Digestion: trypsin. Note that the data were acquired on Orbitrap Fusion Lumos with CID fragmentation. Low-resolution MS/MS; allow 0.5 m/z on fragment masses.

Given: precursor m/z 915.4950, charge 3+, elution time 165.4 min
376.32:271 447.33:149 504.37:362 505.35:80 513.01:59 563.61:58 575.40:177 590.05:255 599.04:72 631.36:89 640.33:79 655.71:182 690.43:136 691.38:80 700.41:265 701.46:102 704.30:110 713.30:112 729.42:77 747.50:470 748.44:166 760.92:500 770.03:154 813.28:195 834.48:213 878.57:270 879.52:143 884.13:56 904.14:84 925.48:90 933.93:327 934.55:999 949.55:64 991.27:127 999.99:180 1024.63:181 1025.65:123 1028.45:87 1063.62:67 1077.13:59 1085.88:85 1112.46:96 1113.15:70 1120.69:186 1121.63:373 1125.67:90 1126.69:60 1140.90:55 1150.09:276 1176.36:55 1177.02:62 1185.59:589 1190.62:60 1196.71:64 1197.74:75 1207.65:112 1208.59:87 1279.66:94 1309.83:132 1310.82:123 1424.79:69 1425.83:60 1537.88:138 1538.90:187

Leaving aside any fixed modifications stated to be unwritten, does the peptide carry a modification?
Yes, it has a TMT 6/10/11-plex tag on the N-terminus and a TMT 6/10/11-plex tag on K24.

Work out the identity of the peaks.
1185.59 is b23++, 760.92 is b13-H2O++ or b13-NH3++, 747.50 is y6, 504.37 is y3, 933.93 is b17++, 376.32 is y1, 878.57 is y7, 700.41 is b5, 813.28 is b14++, 1120.69 is y10, 1024.63 is b8, 999.99 is b18++, 575.40 is y4, 748.44 is y6 M+1, 447.33 is y2, 879.52 is y7 M+1, 1537.88 is b13, 690.43 is y5, 1309.83 is b11, 1025.65 is b8 M+1, 1310.82 is b11 M+1, 713.30 is b12++, 1207.65 is y11, 701.46 is b5 M+1, 1125.67 is b9, 1208.59 is y11 M+1, 1028.45 is b19++, 1085.88 is b20++, 505.35 is y3 M+1, 691.38 is y5 M+1, 729.42 is y6-H2O, 599.04 is b10++, 1424.79 is b12, 1063.62 is y9, 949.55 is y8, 1196.71 is b10, 1425.83 is b12 M+1, 1126.69 is b9 M+1, 1190.62 is y11-NH3, 513.01 is b8++, 1176.36 is b23-H2O++

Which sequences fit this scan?
(tmt)-ALATNPNLTALDISGNAMGDAGAK(tmt) (99%)

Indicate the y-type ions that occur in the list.
y1, y2, y3, y4, y5, y6, y7, y8, y9, y10 and y11.

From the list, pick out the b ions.
b5, b8, b9, b10, b11, b12, b13, b14, b17, b18, b19, b20 and b23.